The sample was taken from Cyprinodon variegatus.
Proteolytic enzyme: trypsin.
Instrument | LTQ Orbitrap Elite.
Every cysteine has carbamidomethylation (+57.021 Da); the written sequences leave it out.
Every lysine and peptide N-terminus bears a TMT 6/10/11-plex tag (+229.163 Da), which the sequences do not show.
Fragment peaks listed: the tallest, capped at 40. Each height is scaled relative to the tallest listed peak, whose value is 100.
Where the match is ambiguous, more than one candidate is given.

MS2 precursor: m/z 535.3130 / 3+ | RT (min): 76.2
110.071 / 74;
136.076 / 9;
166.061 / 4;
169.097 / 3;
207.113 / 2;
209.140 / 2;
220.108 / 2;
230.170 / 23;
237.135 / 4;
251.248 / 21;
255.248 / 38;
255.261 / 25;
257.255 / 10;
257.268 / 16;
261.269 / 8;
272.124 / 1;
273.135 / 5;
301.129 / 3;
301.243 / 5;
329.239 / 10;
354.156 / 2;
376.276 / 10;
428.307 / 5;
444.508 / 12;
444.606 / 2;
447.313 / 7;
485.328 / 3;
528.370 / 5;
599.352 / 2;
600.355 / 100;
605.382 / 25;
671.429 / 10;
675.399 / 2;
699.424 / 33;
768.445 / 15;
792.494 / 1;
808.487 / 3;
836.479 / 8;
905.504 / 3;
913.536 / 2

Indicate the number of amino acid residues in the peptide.
11 amino acid residues.

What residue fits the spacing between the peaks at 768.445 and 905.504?
Subtraction gives 137.059, which matches the residue mass of histidine (H) (137.059).

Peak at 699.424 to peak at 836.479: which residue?
The two peaks differ by 137.055; this matches histidine (H), residue mass 137.059.

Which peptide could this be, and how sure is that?
VVGDVHYASAK
Posterior probability: 99%

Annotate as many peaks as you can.
110.07 [Imm-H] | 136.08 [Imm-Y] | 209.14 [int VH-CO] | 230.17 [intact tag] | 237.14 [int VH] | 272.12 [int VGD] | 273.14 [int HY-CO] | 301.13 [int HY] | 301.24 [a(1)] | 329.24 [b(1)] | 376.28 [y(1)] | 428.31 [b(2)] | 447.31 [y(2)] | 485.33 [b(3)] | 600.36 [b(4)] | 605.38 [y(4)] | 671.43 [a(5)] | 699.42 [b(5)] | 768.45 [y(5)] | 808.49 [a(6)] | 836.48 [b(6)] | 905.50 [y(6)]